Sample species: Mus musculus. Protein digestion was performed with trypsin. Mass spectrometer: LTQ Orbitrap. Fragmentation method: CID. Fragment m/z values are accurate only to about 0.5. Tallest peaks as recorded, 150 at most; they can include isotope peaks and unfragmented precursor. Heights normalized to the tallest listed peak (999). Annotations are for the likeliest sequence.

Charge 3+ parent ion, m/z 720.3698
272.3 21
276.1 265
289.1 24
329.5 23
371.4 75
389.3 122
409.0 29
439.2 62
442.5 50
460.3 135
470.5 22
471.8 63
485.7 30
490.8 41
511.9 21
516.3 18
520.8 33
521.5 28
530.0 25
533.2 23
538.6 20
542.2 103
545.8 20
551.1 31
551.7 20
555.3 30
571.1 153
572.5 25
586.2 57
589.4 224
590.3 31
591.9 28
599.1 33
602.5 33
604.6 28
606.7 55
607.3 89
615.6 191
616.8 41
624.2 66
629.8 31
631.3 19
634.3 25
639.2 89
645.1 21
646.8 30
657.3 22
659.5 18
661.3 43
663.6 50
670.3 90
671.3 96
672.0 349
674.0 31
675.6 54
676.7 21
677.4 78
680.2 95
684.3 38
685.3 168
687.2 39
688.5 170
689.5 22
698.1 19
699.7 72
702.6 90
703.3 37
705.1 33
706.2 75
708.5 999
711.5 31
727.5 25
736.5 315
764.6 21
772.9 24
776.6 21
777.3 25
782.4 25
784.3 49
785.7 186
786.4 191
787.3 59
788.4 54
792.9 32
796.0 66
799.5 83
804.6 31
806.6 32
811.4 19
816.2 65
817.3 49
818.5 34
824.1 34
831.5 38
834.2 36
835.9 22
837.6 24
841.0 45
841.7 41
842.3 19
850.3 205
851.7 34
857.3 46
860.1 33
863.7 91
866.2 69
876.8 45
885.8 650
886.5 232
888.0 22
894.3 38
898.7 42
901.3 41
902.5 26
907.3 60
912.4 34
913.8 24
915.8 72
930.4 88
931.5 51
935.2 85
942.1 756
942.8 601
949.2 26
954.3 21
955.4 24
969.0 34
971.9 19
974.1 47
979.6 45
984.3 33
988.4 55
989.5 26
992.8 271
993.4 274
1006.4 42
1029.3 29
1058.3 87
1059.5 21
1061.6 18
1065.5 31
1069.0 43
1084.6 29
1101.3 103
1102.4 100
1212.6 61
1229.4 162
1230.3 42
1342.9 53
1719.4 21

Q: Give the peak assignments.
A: 276.1 = y2 | 389.3 = y3 | 460.3 = y4 | 589.4 = y5 | 688.5 = y6 | 930.4 = y8 | 901.3 = b8 | 988.4 = b9 | 1101.3 = b10 | 1229.4 = b11 | 615.6 = b11++ | 672.0 = b12++ | 736.5 = b13++ | 786.4 = b14++ | 850.3 = b15++ | 885.8 = b16++ | 942.1 = b17++ | 993.4 = b18++ | 670.3 = y6-H2O | 799.5 = y7-H2O | 542.2 = b10-H2O++ | 590.3 = y5 isotope | 689.5 = y6 isotope | 902.5 = b8 isotope | 931.5 = y8 isotope | 989.5 = b9 isotope | 1230.3 = b11 isotope

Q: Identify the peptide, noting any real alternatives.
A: {"(pyro)-QDFGDKINSLQLEVEALTR": "99%"}

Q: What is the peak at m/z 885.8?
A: The m/z 885.8 peak is b16++, meaning the first 16 residues (QDFGDKINSLQLEVEA), charge 2+.

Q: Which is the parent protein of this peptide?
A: Isoform 2 of Protein RUFY3 (Rufy3, Q9D394-2), residues 516 to 534 (other genes whose proteins hold it: 1).

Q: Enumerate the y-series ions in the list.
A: y2, y3, y4, y5, y6 and y8.

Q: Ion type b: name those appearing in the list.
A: b8, b9, b10, b11, b12, b13, b14, b15, b16, b17 and b18.